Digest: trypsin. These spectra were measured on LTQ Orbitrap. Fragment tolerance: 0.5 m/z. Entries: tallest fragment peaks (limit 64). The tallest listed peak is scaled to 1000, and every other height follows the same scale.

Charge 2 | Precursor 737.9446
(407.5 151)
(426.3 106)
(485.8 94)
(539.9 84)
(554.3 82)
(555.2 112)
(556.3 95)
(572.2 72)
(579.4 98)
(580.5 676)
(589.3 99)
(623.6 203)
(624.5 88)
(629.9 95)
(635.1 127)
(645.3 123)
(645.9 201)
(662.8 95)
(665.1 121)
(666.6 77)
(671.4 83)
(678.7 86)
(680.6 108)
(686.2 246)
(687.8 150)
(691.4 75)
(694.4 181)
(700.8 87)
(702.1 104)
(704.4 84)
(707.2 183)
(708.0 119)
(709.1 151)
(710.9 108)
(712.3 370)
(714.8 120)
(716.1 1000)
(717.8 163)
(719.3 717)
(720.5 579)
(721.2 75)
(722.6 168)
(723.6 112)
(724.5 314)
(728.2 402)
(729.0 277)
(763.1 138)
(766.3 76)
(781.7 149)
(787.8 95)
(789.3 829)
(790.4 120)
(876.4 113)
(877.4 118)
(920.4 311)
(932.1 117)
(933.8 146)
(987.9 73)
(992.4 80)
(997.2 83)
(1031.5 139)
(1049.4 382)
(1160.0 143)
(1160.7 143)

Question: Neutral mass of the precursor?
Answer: Subtract 1.00728 from the m/z and multiply the result by 2: 1473.875 Da.

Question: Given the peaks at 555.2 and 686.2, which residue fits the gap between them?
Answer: With a residue mass of 131.0, methionine (M) matches the gap of 131.0.

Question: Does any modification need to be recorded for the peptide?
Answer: Yes; a heavy SILAC label on R13.

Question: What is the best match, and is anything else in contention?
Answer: ALLQEMPLTALLR(+6), probability 0.99

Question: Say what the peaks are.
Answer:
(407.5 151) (unknown)
(426.3 106) (unknown)
(485.8 94) (unknown)
(539.9 84) (unknown)
(554.3 82) (unknown)
(555.2 112) (b5+)
(556.3 95) (unknown)
(572.2 72) (unknown)
(579.4 98) (y5+)
(580.5 676) (unknown)
(589.3 99) (y10++)
(623.6 203) (unknown)
(624.5 88) (unknown)
(629.9 95) (unknown)
(635.1 127) (unknown)
(645.3 123) (unknown)
(645.9 201) (y11++)
(662.8 95) (unknown)
(665.1 121) (unknown)
(666.6 77) (unknown)
(671.4 83) (unknown)
(678.7 86) (unknown)
(680.6 108) (unknown)
(686.2 246) (b6+)
(687.8 150) (unknown)
(691.4 75) (unknown)
(694.4 181) (unknown)
(700.8 87) (unknown)
(702.1 104) (unknown)
(704.4 84) (unknown)
(707.2 183) (unknown)
(708.0 119) (unknown)
(709.1 151) (unknown)
(710.9 108) (unknown)
(712.3 370) (unknown)
(714.8 120) (unknown)
(716.1 1000) (unknown)
(717.8 163) (unknown)
(719.3 717) (unknown)
(720.5 579) (unknown)
(721.2 75) (unknown)
(722.6 168) (unknown)
(723.6 112) (unknown)
(724.5 314) (unknown)
(728.2 402) (unknown)
(729.0 277) (unknown)
(763.1 138) (unknown)
(766.3 76) (b7-NH3+)
(781.7 149) (unknown)
(787.8 95) (unknown)
(789.3 829) (y7+)
(790.4 120) (y7+ isotope)
(876.4 113) (unknown)
(877.4 118) (unknown)
(920.4 311) (y8+)
(932.1 117) (unknown)
(933.8 146) (unknown)
(987.9 73) (unknown)
(992.4 80) (unknown)
(997.2 83) (b9+)
(1031.5 139) (y9-H2O+)
(1049.4 382) (y9+)
(1160.0 143) (unknown)
(1160.7 143) (unknown)

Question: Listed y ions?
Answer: y5, y7, y8, y9, y10 and y11.